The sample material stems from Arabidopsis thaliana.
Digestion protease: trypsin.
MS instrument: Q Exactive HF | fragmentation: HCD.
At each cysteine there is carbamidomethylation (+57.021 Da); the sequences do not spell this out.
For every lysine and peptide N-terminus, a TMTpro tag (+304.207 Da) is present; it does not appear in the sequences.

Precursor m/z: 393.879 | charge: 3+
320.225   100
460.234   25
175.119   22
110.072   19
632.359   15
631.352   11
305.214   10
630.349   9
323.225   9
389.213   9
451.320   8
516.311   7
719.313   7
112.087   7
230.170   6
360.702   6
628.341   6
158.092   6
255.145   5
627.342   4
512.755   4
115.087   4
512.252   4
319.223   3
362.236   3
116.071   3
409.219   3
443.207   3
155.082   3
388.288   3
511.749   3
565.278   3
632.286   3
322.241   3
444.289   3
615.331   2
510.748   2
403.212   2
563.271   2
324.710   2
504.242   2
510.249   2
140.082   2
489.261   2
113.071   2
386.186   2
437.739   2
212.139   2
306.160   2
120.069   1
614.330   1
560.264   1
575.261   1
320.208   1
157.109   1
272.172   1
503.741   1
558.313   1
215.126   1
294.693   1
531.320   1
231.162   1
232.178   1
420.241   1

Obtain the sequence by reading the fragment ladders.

At charge 3+, a precursor m/z of 393.879 gives a neutral mass of 1178.615 Da.

y series, read from the C-terminus, beginning at water plus a proton (19.018):
y1 175.119: +156.101 = R
y2 306.160: +131.041 = M
y3 403.212: +97.052 = P
y4 460.234: +57.022 = G
y5 575.261: +115.027 = D
y6 632.286: +57.025 = G
y7 719.313: +87.027 = S
Gap from the last y ion to MH+: 460.31 = R with the terminal +304.21

The peptide that matches is RSGDGPMR, with a calculated mass of 1178.615 Da.

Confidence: near certain
Fragment assignments:
| m/z | ion |
|---|---|
| 112.087 | immonium R-NH3 |
| 157.109 | y1-H2O+ |
| 158.092 | y1-NH3+ |
| 175.119 | y1+ |
| 231.162 | b1++ |
| 305.214 | cleaved tag |
| 306.160 | y2+ |
| 360.702 | b4++ |
| 386.186 | y3-NH3+ |
| 389.213 | b5++ |
| 403.212 | y3+ |
| 437.739 | b6++ |
| 443.207 | y4-NH3+ |
| 460.234 | y4+ |
| 531.320 | b2-NH3+ |
| 575.261 | y5+ |
| 632.286 | y6+ |
| 719.313 | y7+ |